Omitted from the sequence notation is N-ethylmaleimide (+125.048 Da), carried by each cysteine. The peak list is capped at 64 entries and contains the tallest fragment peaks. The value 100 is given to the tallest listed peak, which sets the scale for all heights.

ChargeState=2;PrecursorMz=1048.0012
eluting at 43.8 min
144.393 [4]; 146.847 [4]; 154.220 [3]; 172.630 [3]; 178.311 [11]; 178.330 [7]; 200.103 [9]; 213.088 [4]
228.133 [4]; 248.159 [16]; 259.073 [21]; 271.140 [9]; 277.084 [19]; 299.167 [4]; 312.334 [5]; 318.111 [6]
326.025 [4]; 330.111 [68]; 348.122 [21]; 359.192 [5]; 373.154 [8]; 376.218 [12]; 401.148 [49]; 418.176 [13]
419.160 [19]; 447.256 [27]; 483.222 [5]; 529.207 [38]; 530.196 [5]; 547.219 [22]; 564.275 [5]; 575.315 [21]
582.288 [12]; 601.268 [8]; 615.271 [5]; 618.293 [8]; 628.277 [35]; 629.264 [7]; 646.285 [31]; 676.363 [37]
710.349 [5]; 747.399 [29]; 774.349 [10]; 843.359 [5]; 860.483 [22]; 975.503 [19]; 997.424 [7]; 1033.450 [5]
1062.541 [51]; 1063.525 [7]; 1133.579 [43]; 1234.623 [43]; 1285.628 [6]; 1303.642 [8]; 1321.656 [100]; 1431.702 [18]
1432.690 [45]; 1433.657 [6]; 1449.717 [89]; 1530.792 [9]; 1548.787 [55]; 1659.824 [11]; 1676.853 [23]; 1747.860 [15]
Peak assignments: internal-AQ (200.103), b2-CH4SO (213.088), internal-QV (228.133), y2 (248.159), b2-H2O (259.073), internal-AAQ (271.140), b2 (277.084), b3-H2O (330.111), b3 (348.122), y3-NH3 (359.192), y3 (376.218), b4-H2O (401.148), internal-M[Oxidation]AAQ (418.176), b4 (419.160), y4 (447.256), b5-CH4SO (483.222), b5-H2O (529.207), b5-NH3 (530.196), b5 (547.219), y5 (575.315), b6-CH4SO (582.288), a6 (618.293), b6-H2O (628.277), b6-NH3 (629.264), b6 (646.285), y6 (676.363), b7-CH4SO (710.349), y7 (747.399), b7 (774.349), b8-H2O (843.359), y8 (860.483), y9 (975.503), b10 (1033.450), y10 (1062.541), y11 (1133.579), y12 (1234.623), y13-H2O (1303.642), y13 (1321.656), y14-H2O (1431.702), y14-NH3 (1432.690), y14 (1449.717), y15 (1548.787), y16-NH3 (1659.824), y16 (1676.853)
Putative peptide: EM[Oxidation]AAQVQSTASDLATQAQTK
Confidence: very high
PTMs: oxidation on M2; Formula: C84H143N25O35S; Theoretical neutral mass: 2093.9899 Da; Mass error: -1.0 ppm; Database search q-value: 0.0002; Residues whose order the peaks leave open: E1-M2, T19-K20

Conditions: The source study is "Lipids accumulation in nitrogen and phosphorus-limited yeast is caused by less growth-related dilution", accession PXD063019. Species in the dataset: Yarrowia lipolytica and Rhodotorula toruloides. Sample details: strain: IFO0880; material: cells; method: label-free data-dependent acquisition, Orbitrap Fusion Lumos. Proteolytic enzyme: trypsin. Fragmented by HCD.